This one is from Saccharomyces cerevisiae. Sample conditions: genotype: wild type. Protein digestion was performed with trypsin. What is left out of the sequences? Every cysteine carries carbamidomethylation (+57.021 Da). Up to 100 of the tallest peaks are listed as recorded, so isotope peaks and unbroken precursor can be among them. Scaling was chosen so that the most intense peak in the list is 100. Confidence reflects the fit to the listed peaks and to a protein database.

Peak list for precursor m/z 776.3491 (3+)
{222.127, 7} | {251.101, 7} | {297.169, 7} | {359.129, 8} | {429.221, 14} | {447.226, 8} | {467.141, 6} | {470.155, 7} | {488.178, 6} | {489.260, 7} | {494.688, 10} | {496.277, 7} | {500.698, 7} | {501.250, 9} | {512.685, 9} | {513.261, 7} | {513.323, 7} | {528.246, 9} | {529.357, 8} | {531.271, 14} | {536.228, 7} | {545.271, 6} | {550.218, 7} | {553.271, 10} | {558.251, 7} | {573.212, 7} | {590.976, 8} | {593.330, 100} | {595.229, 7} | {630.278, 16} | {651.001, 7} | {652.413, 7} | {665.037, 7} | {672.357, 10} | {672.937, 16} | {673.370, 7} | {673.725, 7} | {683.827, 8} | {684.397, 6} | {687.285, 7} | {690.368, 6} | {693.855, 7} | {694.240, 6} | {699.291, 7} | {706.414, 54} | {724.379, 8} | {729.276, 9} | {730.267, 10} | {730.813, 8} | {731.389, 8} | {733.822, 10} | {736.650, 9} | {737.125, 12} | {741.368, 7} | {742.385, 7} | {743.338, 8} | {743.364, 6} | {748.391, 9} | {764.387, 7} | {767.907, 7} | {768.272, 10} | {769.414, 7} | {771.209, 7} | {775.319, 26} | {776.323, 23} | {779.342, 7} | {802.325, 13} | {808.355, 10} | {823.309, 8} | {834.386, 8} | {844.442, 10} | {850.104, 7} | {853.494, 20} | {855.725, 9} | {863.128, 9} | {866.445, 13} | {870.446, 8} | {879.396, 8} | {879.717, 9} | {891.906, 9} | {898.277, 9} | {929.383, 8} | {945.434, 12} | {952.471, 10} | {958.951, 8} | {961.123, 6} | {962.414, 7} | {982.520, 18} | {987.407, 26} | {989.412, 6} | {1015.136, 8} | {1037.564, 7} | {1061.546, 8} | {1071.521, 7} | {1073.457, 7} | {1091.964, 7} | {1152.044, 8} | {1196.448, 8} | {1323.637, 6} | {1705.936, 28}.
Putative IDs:
* KEQDEGDGQEDNEFIPTFTK: fairly confident, 90%
PTMs: none
Formula: C99H147N25O40
Error: +0.8 ppm
Explained intensity: 29%
Bond coverage: 9 of 19
Species: Saccharomyces cerevisiae
Residues whose order the peaks leave open: K1-E5, G8-Q9, E10-N12, T17-K20
Marked peaks: y5++ = 297.17, internal PTFT = 447.23, y4 = 496.28, b10-NH3++ = 550.22, y5 = 593.33, b5 = 630.28, b6 = 687.29, y6 = 706.41, b13-NH3++ = 729.28, b7 = 802.33, y7 = 853.49, y17-H2O++ = 962.41, y8 = 982.52, b9 = 987.41, y11-NH3 = 1323.64